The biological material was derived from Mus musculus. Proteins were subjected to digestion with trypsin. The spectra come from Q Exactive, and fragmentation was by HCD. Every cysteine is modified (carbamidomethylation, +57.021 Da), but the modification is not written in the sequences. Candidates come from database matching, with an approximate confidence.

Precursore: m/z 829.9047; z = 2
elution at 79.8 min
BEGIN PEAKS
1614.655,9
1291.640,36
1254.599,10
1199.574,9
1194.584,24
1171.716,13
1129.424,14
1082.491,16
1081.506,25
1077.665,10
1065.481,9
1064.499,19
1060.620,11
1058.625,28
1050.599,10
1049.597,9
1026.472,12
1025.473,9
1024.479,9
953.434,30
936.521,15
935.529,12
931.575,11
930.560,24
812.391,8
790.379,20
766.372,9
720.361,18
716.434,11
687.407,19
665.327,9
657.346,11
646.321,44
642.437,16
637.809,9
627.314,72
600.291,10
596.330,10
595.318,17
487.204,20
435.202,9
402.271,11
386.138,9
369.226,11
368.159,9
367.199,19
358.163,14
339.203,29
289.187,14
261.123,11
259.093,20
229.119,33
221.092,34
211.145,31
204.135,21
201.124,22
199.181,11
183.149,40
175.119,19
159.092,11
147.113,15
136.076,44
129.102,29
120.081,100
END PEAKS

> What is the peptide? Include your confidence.
YGFPLQYYPYYGK, 0.99

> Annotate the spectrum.
immonium F	120.081
y1-H2O	129.102
immonium Y	136.076
y1	147.113
PL-CO internal	183.149
y2	204.135
PL internal	211.145
b2	221.092
YP internal	261.123
PLQ internal	339.203
y3	367.199
b3	368.159
y5	627.314
y10-NH3^2+	637.809
y10^2+	646.321
PLQYY internal	665.327
y6	790.379
y7	953.434
y8	1081.506
y9	1194.584
y10	1291.640